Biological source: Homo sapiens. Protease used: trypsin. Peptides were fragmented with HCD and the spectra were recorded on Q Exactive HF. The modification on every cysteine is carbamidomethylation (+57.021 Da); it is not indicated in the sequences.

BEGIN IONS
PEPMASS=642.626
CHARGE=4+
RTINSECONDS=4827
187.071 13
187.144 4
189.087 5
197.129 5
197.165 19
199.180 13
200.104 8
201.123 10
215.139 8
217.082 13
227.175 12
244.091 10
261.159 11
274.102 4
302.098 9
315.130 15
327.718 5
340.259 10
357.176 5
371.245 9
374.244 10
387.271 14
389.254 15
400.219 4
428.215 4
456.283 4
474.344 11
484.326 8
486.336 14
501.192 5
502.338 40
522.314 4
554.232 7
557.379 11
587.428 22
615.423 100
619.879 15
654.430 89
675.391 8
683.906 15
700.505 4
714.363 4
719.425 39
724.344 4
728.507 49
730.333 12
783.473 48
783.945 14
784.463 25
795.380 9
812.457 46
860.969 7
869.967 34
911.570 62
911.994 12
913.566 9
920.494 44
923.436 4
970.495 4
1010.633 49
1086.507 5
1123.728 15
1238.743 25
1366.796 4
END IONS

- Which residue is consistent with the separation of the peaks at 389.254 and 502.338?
  The spacing comes out at 113.084. That corresponds to leucine or isoleucine (L/I), residue mass 113.084.

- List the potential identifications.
  KFLILITDGEAQDIVKEPAVVLR (99%)

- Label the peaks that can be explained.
  387.271 [y3] | 486.336 [y4] | 557.379 [y5] | 654.430 [y6] | 327.718 [y6 2+] | 783.473 [y7] | 911.570 [y8] | 456.283 [y8 2+] | 1010.633 [y9] | 1123.728 [y10] | 1238.743 [y11] | 619.879 [y11 2+] | 1366.796 [y12] | 683.906 [y12 2+] | 719.425 [y13 2+] | 783.945 [y14 2+] | 812.457 [y15 2+] | 869.967 [y16 2+] | 920.494 [y17 2+] | 389.254 [b3] | 502.338 [b4] | 615.423 [b5] | 728.507 [b6] | 675.391 [y12-NH3 2+] | 860.969 [y16-H2O 2+] | 371.245 [b3-H2O] | 484.326 [b4-H2O] | 474.344 [a4] | 587.428 [a5] | 187.071 [internal GE] | 187.144 [internal IT-CO] | 189.087 [internal TD-CO] | 197.129 [internal IT-H2O] | 199.180 [internal LI-CO] | 200.104 [internal AQ] | 215.139 [internal IT] | 217.082 [internal TD] | 227.175 [internal LI] | 244.091 [internal QD] | 261.159 [internal FL] | 274.102 [internal TDG] | 302.098 [internal DGE] | 315.130 [internal AQD] | 340.259 [internal LIL] | 357.176 [internal QDI] | 374.244 [internal FLI] | 428.215 [internal AQDI]

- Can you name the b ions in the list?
  b3, b4, b5 and b6.

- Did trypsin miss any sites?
  Yes; the enzyme missed 2, after K1 and K16.

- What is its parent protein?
  Collagen alpha-6(VI) chain (COL6A6, A6NMZ7), residues 724 to 746.